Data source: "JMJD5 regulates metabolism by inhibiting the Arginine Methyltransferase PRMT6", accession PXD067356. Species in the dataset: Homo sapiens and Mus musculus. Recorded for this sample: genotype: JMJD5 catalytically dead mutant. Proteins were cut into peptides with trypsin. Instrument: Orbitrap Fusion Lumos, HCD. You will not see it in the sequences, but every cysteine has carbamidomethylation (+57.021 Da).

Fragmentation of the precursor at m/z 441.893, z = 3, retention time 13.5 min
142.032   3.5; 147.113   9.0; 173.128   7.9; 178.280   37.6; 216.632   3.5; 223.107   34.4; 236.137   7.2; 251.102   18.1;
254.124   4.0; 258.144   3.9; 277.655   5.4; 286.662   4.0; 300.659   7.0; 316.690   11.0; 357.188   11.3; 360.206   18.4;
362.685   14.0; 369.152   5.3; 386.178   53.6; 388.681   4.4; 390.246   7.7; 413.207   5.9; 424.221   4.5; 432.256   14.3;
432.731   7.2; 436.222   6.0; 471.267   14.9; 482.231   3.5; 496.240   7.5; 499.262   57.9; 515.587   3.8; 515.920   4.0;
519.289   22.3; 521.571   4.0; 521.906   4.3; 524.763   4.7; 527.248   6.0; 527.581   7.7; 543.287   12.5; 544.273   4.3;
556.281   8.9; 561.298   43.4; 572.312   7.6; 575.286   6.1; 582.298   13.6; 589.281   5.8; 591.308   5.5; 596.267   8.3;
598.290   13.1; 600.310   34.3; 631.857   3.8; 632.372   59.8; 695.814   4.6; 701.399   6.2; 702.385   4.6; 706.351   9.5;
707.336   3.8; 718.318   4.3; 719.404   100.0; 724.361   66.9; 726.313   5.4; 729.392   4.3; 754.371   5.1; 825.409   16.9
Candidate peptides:
- NRDLTYEREK, probability 0.99
Monoisotopic mass: 1322.6579 Da
Share of listed intensity explained: 47%
Backbone bonds with an ion: 7 of 9
Source protein: Zinc finger MYM-type protein 4 (ZMYM4, Q5VZL5)
Protein's organism: Homo sapiens
Order taken from the database: N1-D3
Ion assignments: 147.11 y1; 432.26 y3; 216.63 y3²⁺; 561.30 y4; 724.36 y5; 362.69 y5²⁺; 825.41 y6; 413.21 y6²⁺; 386.18 b3; 499.26 b4; 600.31 b5; 300.66 b5²⁺; 524.76 b8²⁺; 589.28 b9²⁺; 258.14 y2-H2O; 543.29 y4-H2O; 544.27 y4-NH3; 706.35 y5-H2O; 707.34 y5-NH3; 254.12 b2-NH3; 369.15 b3-NH3; 482.23 b4-NH3; 582.30 b5-H2O; 471.27 a4; 572.31 a5; 436.22 precursor-NH3³⁺